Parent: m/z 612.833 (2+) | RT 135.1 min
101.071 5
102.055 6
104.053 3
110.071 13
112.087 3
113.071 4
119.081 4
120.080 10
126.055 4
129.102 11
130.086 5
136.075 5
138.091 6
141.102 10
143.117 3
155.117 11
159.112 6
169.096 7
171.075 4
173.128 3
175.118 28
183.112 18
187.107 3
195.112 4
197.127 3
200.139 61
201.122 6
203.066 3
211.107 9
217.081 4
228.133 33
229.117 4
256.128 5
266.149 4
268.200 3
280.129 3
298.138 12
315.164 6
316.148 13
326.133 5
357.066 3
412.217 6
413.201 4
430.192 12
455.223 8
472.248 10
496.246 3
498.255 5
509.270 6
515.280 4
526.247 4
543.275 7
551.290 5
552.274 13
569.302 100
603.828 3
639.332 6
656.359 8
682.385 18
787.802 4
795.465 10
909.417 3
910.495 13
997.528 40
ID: NLSDLLPPAER
Confidence: confident, 99%
Other candidates: none
Modified residues: none; Calculated monoisotopic mass: 1223.6510 Da; Share of listed intensity explained: 76%; Cleavages seen: 7 of 10; Protein: Vinculin (Bma-deb-1, A0A0K0JS71); Taxon: Brugia malayi; Observed mass: 1223.651 Da; Stretches of unproven order: N1-L2, P8-E10
Labelled peaks: 102.055: immonium E, 112.087: immonium R-NH3, 141.102: int(PA-CO), 169.096: int(PA), 173.128: int(LS-CO), 175.118: y1, 183.112: int(LS-H2O), 195.112: int(PP), 200.139: a2, 201.122: int(LS), 203.066: int(SD), 211.107: b2-NH3, 228.133: b2, 229.117: int(DL), 266.149: int(PPA), 298.138: b3-NH3, 315.164: b3, 316.148: int(LSD), 430.192: b4, 455.223: y4-NH3, 472.248: y4, 515.280: a5, 526.247: b5-NH3, 543.275: b5, 551.290: y5-H2O, 552.274: y5-NH3, 569.302: y5, 603.828: precursor-H2O++, 639.332: b6-NH3, 656.359: b6, 682.385: y6, 795.465: y7, 910.495: y8, 997.528: y9

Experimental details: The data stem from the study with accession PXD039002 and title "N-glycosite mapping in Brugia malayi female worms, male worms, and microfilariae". This sample is of Brugia malayi origin. Sample conditions: material: whole worms; time: adult male; treatment: PNGase F deglycosylation in 18O water; extract: total tryptic peptides (no enrichment). Proteins were subjected to digestion with trypsin. Instrument of acquisition: Q Exactive.